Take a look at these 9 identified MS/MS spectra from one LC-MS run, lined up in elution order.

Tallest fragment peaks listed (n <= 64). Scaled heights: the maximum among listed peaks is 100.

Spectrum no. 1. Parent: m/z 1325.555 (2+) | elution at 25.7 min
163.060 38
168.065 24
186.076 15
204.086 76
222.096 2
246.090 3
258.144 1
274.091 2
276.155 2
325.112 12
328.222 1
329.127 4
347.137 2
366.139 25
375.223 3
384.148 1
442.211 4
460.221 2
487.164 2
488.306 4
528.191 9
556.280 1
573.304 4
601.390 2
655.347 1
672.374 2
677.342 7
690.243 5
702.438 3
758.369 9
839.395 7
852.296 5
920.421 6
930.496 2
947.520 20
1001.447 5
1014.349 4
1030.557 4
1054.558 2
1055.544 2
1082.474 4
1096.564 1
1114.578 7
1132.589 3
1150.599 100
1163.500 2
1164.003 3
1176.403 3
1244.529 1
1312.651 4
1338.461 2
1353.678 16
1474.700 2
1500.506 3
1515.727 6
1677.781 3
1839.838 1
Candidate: N(+1702.58)MTLLVEK [fairly confident]
Peak labels:
y2 276.16
y3 375.22
y4 488.31
y5 601.39
y6 702.44
b2 246.09
b3 347.14
b4 460.22
b5 573.30
b6 672.37
y2-18 258.14
b3-18 329.13
b4-18 442.21
b5-17 556.28
b6-17 655.35
ox HexNAc-2H2O 168.07
ox HexNAc-H2O 186.08
ox HexNAc 204.09
ox HexHexNAc 366.14
ox Hex2HexNAc 528.19
Y2(2+) 677.34
Y3(2+) 758.37
Y4(2+) 839.40
Y5(2+) 920.42
Y0 947.52
Y1 1150.60
Y2 1353.68
Y3 1515.73
Y4 1677.78
Y5 1839.84
int. TLL 328.22

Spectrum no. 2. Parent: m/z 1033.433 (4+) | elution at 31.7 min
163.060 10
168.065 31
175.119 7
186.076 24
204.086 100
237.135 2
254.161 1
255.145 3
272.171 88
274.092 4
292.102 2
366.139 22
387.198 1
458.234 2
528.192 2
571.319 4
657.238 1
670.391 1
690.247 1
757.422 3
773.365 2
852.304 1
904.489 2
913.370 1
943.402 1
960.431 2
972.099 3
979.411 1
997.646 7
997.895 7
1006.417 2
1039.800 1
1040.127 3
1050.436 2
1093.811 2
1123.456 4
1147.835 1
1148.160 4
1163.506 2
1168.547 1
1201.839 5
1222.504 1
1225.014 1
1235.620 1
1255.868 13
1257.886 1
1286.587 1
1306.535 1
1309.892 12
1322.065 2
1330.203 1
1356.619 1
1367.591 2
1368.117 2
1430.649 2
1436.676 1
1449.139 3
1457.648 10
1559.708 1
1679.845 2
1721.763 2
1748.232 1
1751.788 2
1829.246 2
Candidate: HNNDTQHIWESDSNEFSVIADPR plus an N-glycan near 1420 Da; its composition is open [fairly confident]
Peak labels:
y1 175.12
y2 272.17
y3 387.20
y4 458.23
y5 571.32
y6 670.39
y7 757.42
y8 904.49
y13 1436.68
y15 1751.79
b8 960.43
y2-18 254.16
y2-17 255.15
b8-17 943.40
ox HexNAc-2H2O 168.07
ox HexNAc-H2O 186.08
ox HexNAc 204.09
ox HexHexNAc 366.14
ox Hex2HexNAc 528.19
Y1(3+) 972.10
Y2(3+) 1039.80
Y3(3+) 1093.81
Y4(3+) 1147.84
Y5(3+) 1201.84
Y1(2+) 1457.65
Y2(3+) iso1 1040.13
Y4(3+) iso1 1148.16

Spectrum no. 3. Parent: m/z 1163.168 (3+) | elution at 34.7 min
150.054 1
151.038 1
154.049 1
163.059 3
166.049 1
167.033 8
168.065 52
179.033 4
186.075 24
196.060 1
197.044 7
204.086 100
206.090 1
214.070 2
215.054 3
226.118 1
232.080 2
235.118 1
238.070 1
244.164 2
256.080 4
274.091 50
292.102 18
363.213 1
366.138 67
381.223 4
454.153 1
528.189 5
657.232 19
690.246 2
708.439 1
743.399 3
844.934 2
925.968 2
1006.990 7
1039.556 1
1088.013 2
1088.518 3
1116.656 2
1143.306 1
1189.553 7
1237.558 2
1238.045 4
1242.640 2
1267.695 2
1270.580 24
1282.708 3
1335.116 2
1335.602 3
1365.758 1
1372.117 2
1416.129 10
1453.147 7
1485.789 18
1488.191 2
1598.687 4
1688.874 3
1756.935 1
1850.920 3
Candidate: AEFN(+2204.77)ITLIHPK [fairly confident]
Peak labels:
y2 244.16
y3 381.22
y6 708.44
b9 1039.56
y3-18 363.21
ox HexNAc-2H2O 168.07
ox HexNAc-H2O 186.08
ox HexNAc 204.09
ox NeuAc-H2O 274.09
ox NeuAc 292.10
ox HexHexNAc 366.14
ox Hex2HexNAc 528.19
ox HexHexNAcNeuAc 657.23
Y1(2+) 743.40
Y2(2+) 844.93
Y3(2+) 925.97
Y4(2+) 1006.99
Y5(2+) 1088.01
Y0 1282.71
Y1 1485.79
Y2 1688.87
Y3 1850.92
int. HP 235.12
Y5(2+) iso1 1088.52

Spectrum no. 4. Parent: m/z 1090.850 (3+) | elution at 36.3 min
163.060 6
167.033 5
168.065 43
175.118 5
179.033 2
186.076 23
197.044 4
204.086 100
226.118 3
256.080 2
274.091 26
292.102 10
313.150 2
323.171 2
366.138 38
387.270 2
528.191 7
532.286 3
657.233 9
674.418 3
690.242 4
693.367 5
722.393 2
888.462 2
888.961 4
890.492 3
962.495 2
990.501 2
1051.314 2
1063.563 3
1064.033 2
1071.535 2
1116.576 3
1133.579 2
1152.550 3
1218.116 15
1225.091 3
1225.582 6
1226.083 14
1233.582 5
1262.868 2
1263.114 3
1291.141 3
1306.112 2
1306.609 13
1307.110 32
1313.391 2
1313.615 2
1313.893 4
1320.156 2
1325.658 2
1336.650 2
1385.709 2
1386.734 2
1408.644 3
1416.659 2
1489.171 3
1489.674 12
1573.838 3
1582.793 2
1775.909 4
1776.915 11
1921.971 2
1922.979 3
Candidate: LDAPTNLQFVNETDSTVLVR carrying about 1038 Da of N-glycan of unsettled composition [fairly confident]
Peak labels:
y1 175.12
y3 387.27
y6 674.42
y8 890.49
y10 1133.58
ox HexNAc-2H2O 168.07
ox HexNAc-H2O 186.08
ox HexNAc 204.09
ox HexHexNAc 366.14
ox Hex2HexNAc 528.19
Y0(2+) 1116.58
Y1(2+) 1218.12
Y1+Fuc(2+) 1291.14
int. PTN 313.15

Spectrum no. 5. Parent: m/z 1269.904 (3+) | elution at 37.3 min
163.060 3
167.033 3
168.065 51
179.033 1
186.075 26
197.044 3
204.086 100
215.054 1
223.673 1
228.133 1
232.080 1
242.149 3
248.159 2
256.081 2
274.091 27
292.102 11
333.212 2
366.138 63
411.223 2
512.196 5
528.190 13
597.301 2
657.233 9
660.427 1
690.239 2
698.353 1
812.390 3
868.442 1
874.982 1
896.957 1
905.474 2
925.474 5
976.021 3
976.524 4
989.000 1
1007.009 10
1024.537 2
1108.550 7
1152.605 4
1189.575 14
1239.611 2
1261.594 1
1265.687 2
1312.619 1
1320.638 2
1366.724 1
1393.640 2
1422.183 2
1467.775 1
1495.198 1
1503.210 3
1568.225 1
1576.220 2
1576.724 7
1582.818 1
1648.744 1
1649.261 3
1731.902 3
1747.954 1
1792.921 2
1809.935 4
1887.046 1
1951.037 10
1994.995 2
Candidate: LNDTTLQVLNTWYTK carrying about 1997 Da of N-glycan of unsettled composition, taking the precursor as the M+1 isotope peak [fairly confident]
Peak labels:
y2 248.16
y3 411.22
y4 597.30
y5 698.35
y6 812.39
y7 925.47
y8 1024.54
y9 1152.61
y10 1265.69
y11 1366.72
y12 1467.78
y13 1582.82
b2 228.13
b8-17 868.44
ox HexNAc-2H2O 168.07
ox HexNAc-H2O 186.08
ox HexNAc 204.09
ox HexHexNAc 366.14
ox HexHexNAcFuc 512.20
ox Hex2HexNAc 528.19
Y0(2+) 905.47
Y1(2+) 1007.01
Y2(2+) 1108.55
Y3(2+) 1189.58
Y0 1809.94
int. LQ 242.15

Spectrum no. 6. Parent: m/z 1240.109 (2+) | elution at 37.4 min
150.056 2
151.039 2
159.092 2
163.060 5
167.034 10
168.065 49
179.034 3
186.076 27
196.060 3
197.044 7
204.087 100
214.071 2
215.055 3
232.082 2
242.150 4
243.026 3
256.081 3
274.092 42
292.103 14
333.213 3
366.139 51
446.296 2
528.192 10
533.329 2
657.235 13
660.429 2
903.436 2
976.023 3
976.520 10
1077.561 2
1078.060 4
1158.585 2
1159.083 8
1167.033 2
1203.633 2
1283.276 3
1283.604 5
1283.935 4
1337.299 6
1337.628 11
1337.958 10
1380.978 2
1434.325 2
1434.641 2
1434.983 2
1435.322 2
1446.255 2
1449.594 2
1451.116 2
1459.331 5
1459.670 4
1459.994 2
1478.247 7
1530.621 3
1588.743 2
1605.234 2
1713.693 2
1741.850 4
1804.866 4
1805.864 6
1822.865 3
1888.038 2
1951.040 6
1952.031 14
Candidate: LQLSNGNM(+15.99)TLTLLSVK carrying about 730 Da of N-glycan of unsettled composition, taking the precursor as the M+1 isotope peak [fairly confident]
Peak labels:
y3 333.21
y4 446.30
y6 660.43
b2 242.15
ox HexNAc-2H2O 168.07
ox HexNAc-H2O 186.08
ox HexNAc 204.09
ox HexHexNAc 366.14
ox Hex2HexNAc 528.19
Y1(2+) 976.02
Y2(2+) 1077.56
Y3(2+) 1158.59
Y1 1951.04
Y2(2+) iso1 1078.06
Y1 iso1 1952.03

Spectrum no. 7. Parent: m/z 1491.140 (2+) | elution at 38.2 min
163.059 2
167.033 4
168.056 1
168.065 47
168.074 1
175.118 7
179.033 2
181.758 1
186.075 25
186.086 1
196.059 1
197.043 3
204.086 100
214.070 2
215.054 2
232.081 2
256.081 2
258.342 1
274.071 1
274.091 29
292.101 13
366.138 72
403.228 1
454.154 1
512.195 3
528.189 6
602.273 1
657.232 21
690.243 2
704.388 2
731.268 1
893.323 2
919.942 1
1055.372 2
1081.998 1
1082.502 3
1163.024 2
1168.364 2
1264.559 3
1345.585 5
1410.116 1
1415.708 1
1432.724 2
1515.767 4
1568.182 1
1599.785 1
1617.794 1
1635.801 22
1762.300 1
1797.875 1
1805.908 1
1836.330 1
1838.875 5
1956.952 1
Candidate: DTGELNVTSILDR plus an N-glycan near 1549 Da; its composition is open [fairly confident]
Peak labels:
y1 175.12
y3 403.23
y6 704.39
ox HexNAc-2H2O 168.07
ox HexNAc-H2O 186.08
ox HexNAc 204.09
ox NeuAc-H2O 274.09
ox NeuAc 292.10
ox HexHexNAc 366.14
ox Hex2HexNAc 528.19
ox HexHexNAcNeuAc 657.23
Y2(2+) 919.94
Y4(2+) 1082.00
Y5(2+) 1163.02
Y0 1432.72
Y1 1635.80
Y2 1838.88
Y4(2+) iso1 1082.50

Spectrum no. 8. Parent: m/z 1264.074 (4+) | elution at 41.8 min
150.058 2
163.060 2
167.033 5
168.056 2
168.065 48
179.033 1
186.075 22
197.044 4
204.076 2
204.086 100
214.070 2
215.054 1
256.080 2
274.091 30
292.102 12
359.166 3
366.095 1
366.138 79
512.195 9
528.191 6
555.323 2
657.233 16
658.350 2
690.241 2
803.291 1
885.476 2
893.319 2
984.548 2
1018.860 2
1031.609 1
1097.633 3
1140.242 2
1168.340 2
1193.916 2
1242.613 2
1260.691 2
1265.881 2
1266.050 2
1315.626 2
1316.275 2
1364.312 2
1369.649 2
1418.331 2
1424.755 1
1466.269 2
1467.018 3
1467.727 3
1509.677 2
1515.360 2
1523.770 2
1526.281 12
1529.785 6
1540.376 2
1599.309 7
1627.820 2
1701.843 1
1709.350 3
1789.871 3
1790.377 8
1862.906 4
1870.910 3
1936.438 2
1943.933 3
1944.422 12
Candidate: RSDSVILNVLYGPDAPTISPLNTSYR with an N-glycan of about 2205 Da, composition not settled [fairly confident]
Peak labels:
b3 359.17
b6 658.35
b8 885.48
b9 984.55
b10 1097.63
b11 1260.69
b14 1529.79
ox HexNAc-2H2O 168.07
ox HexNAc-H2O 186.08
ox HexNAc 204.09
ox NeuAc-H2O 274.09
ox NeuAc 292.10
ox HexHexNAc 366.14
ox Hex2HexNAc 528.19
ox HexHexNAcNeuAc 657.23
Y1(2+) 1526.28
Y2(2+) 1627.82
Y4(2+) 1789.87
Y5(2+) 1870.91
Y4(2+) iso1 1790.38

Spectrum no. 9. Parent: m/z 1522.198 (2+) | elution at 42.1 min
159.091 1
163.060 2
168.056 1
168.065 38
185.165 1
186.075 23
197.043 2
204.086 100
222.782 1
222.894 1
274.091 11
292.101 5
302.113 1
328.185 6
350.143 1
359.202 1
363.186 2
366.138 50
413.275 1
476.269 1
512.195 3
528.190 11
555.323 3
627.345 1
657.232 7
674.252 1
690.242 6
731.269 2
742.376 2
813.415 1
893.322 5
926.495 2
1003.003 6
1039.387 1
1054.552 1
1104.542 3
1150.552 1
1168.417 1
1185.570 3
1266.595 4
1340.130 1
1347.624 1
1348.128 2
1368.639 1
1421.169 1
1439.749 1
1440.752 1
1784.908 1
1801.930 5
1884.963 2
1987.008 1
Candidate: VIDLWDLAQSANLTDK with an N-glycan of about 1241 Da, composition not settled [fairly confident]
Peak labels:
y3 363.19
y4 476.27
b3 328.19
b5 627.35
b6 742.38
b8 926.50
b9 1054.55
b13 1439.75
a2 185.17
ox HexNAc-2H2O 168.07
ox HexNAc-H2O 186.08
ox HexNAc 204.09
ox HexHexNAc 366.14
ox HexHexNAcFuc 512.20
ox Hex2HexNAc 528.19
Y1(2+) 1003.00
Y2(2+) 1104.54
Y3(2+) 1185.57
Y4(2+) 1266.60
Y5(2+) 1347.62
Y0 1801.93
int. WD 302.11
imm(W) 159.09
Y5(2+) iso1 1348.13
b13 iso1 1440.75

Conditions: The protease used was trypsin. How were the ions fragmented? By HCD.